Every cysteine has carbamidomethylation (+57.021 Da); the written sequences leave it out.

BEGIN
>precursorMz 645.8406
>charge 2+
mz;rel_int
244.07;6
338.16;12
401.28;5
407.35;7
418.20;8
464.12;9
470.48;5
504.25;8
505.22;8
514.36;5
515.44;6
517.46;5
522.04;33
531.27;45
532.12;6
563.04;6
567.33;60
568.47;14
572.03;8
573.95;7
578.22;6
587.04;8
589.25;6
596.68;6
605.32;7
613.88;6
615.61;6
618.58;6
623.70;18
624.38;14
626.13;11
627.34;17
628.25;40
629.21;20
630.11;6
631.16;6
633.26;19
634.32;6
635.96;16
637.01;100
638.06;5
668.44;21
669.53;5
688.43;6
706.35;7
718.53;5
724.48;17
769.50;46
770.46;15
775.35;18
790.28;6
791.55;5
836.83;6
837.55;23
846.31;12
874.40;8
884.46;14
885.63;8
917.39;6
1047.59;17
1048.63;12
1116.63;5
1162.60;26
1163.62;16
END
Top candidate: no peptide assigned

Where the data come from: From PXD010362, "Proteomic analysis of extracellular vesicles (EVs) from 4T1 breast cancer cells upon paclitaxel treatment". The sample under study is from Mus musculus. Instrument | LTQ Orbitrap Elite. Fragments were measured at unit resolution, so match them within 0.5 m/z.